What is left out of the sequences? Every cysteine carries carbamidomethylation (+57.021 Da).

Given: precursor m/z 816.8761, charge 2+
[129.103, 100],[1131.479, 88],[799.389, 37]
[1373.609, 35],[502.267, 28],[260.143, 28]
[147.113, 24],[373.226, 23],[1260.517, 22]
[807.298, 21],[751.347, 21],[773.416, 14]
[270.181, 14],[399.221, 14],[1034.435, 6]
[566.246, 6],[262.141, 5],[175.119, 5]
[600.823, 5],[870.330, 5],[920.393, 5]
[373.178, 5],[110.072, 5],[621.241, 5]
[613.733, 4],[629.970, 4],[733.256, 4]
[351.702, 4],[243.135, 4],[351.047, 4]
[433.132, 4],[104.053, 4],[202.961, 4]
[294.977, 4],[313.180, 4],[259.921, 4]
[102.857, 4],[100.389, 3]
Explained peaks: 104.053: immonium M, 129.103: y1-H2O, 147.113: y1, 243.135: internal-LE, 260.143: b2, 262.141: y2, 373.178: y3-H2O, 373.226: b3, 502.267: b4, 566.246: y10++, 621.241: y5, 733.256: y6-NH3, 751.347: y13++, 807.298: y7, 920.393: y8, 1034.435: y9, 1131.479: y10, 1260.517: y11, 1373.609: y12
Candidate sequences:
1. MKLEPNLGEDDEDK | confident, 99%
Formula: C67H109N17O28S | Error: +1.7 ppm | Intensity explained: 75% | From protein: Symplekin (SYMPK, Q92797) | Protein positions: 360-373 | Species: Homo sapiens

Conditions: Sample origin: Homo sapiens. Digest: trypsin. The spectra were recorded with HCD fragmentation.